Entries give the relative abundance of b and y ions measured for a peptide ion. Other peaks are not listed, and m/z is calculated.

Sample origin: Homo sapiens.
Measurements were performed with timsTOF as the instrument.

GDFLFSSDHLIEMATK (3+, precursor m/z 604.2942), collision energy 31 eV
689.837 : 999 = y12²⁺
471.758 : 652 = y8²⁺
616.801 : 605 = b11²⁺
942.508 : 594 = y8
616.303 : 564 = y11²⁺
819.913 : 558 = y14²⁺
746.379 : 546 = y13²⁺
320.124 : 470 = b3
433.208 : 464 = b4
692.365 : 388 = y6
1057.535 : 376 = y9
580.277 : 370 = b5
319.198 : 317 = y3
805.449 : 276 = y7
529.271 : 270 = y9²⁺
579.281 : 170 = y5
782.361 : 147 = b14²⁺
450.238 : 76 = y4

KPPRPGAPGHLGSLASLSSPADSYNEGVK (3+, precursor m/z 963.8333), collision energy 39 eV
626.849 : 999 = b13²⁺
995.553 : 847 = b10
1047.558 : 836 = b22²⁺
762.426 : 825 = b16²⁺
704.420 : 793 = b7
718.910 : 749 = b15²⁺
546.288 : 673 = y5
818.968 : 640 = b17²⁺
709.352 : 576 = y6
796.384 : 434 = y7
858.494 : 391 = b9

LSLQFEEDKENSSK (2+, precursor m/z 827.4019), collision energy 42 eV
435.220 : 999 = y4
442.266 : 965 = b4
1212.538 : 853 = y10
1340.596 : 550 = y11
564.262 : 539 = y5
807.384 : 382 = y7
936.427 : 359 = y8
1065.469 : 258 = y9

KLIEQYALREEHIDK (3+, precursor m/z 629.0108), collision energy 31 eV
375.224 : 999 = y3
512.283 : 999 = y4
765.881 : 952 = y12²⁺
822.423 : 890 = y13²⁺
701.360 : 819 = y11²⁺
484.313 : 726 = b4
558.332 : 710 = b9²⁺
622.854 : 695 = b10²⁺
687.375 : 656 = b11²⁺
878.965 : 624 = y14²⁺
869.960 : 601 = b14²⁺
755.904 : 500 = b12²⁺
1273.654 : 492 = y10
1110.590 : 226 = y9

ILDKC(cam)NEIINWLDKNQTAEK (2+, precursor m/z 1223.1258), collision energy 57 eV
690.342 : 999 = y6
986.498 : 999 = b8
448.240 : 983 = y4
818.437 : 983 = y7
576.299 : 968 = y5
342.202 : 845 = b3
873.413 : 599 = b7
1213.625 : 599 = b10

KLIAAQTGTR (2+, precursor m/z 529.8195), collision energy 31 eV
817.453 : 999 = y8
633.331 : 683 = y6
930.537 : 489 = y9
562.294 : 343 = y5
242.186 : 332 = b2
704.369 : 332 = y7
333.188 : 277 = y3
434.236 : 255 = y4
276.167 : 247 = y2
625.403 : 241 = b6
355.270 : 236 = b3
426.307 : 184 = b4
497.345 : 74 = b5
726.451 : 58 = b7

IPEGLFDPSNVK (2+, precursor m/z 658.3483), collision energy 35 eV
544.309 : 999 = y5
659.336 : 664 = y6
246.181 : 595 = y2
211.144 : 404 = b2
1105.552 : 306 = y10
976.510 : 271 = y9
772.388 : 219 = b7
806.404 : 214 = y7
397.208 : 52 = b4

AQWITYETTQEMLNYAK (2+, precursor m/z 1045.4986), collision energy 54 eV
495.256 : 999 = y4
499.266 : 865 = b4
386.182 : 731 = b3
608.340 : 642 = y5
1198.577 : 490 = y10
868.423 : 384 = y7

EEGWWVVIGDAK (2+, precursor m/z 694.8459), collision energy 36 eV
701.419 : 999 = y7
316.114 : 912 = b3
503.282 : 659 = y5
602.351 : 640 = y6
1130.599 : 495 = y10
887.499 : 417 = y8
886.409 : 388 = b7
390.198 : 204 = y4

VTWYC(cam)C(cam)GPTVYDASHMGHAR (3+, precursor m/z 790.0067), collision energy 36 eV
1084.448 : 999 = y18²⁺
909.877 : 873 = y16²⁺
991.409 : 850 = y17²⁺
749.846 : 810 = y14²⁺
387.203 : 716 = b3
870.327 : 716 = b6
721.336 : 708 = y13²⁺
622.285 : 684 = y11²⁺
795.368 : 629 = y7
829.862 : 606 = y15²⁺
1134.972 : 606 = y19²⁺
866.405 : 535 = y8
383.215 : 472 = y3
981.432 : 433 = y9
993.403 : 401 = b17²⁺
927.349 : 354 = b7
571.277 : 275 = y5
1144.495 : 252 = y10
550.266 : 165 = b4
440.236 : 142 = y4
572.751 : 142 = y10²⁺
710.297 : 79 = b5